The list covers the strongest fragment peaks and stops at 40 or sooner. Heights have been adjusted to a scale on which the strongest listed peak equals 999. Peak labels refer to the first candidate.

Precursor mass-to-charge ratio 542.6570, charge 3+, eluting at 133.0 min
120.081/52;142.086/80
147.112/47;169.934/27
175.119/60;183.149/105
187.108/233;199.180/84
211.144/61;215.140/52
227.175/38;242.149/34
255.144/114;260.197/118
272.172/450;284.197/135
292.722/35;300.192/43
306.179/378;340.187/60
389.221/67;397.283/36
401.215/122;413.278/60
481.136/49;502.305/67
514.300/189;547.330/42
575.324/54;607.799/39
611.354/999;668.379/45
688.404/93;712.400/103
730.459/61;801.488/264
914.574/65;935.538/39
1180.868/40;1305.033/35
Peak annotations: [(611.354, "y5"), (272.172, "y2"), (306.179, "y5^2"), (801.488, "b7"), (514.300, "y4"), (401.215, "y3"), (255.144, "y2-NH3"), (183.149, "internal-PL-CO"), (712.400, "y6"), (199.180, "a2"), (389.221, "internal-LFGA"), (914.574, "b8"), (730.459, "b6"), (211.144, "internal-PL"), (340.187, "internal-PLE"), (413.278, "b3"), (175.119, "y1"), (215.140, "internal-LT"), (120.081, "Imm-F"), (300.192, "internal-IK[Carboxymethyl]"), (935.538, "y9-H2O"), (227.175, "b2"), (242.149, "internal-GAL")]
Sequences that fit:
1) IIK[Carboxymethyl]LFGALTPLEPR (0.75)
Measured neutral mass: 1624.949 Da

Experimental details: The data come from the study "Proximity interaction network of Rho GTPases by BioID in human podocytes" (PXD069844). Sample from Homo sapiens. Recorded for this sample: material: immortalized podocytes, streptavidin pulldown. Peptides were produced with trypsin as the protease. The measurements were made on Orbitrap Fusion.